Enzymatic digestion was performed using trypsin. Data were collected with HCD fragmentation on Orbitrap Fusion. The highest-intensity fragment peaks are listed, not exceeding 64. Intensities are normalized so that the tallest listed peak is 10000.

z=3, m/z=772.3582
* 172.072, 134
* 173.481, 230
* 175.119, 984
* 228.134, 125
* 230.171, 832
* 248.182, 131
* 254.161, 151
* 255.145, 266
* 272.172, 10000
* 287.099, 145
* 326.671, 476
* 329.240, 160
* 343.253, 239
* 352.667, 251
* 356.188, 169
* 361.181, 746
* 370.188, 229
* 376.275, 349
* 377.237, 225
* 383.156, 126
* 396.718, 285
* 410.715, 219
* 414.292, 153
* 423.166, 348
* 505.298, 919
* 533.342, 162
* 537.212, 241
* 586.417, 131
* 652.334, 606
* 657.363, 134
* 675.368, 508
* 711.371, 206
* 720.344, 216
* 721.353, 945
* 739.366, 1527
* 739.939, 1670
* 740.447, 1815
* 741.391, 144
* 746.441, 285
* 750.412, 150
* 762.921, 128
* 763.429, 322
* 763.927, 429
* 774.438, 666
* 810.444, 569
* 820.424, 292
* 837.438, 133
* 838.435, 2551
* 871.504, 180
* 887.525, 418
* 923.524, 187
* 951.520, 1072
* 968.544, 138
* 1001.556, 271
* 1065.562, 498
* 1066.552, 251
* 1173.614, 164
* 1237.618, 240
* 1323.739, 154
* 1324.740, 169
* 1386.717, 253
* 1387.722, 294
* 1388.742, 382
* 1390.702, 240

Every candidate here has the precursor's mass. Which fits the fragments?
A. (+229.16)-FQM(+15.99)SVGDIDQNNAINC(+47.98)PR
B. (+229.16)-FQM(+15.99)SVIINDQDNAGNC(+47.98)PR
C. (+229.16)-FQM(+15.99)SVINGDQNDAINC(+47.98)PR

Best fit: C

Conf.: strong
Peak assignments: 172.072: internal NG, 175.119: y1, 228.134: internal IN, 230.171: whole tag, 254.161: y2-H2O, 255.145: y2-NH3, 272.172: y2, 287.099: internal NGD, 377.237: b1, 423.166: y3, 505.298: b2, 537.212: y4, 652.334: b3, 675.368: b4-CH4SO, 711.371: a4, 721.353: b4-H2O, 739.366: b4, 774.438: b5-CH4SO, 810.444: a5, 820.424: b5-H2O, 838.435: b5, 887.525: b6-CH4SO, 923.524: a6, 951.520: b6, 1065.562: b7, 1173.614: b9-CH4SO, 1237.618: b9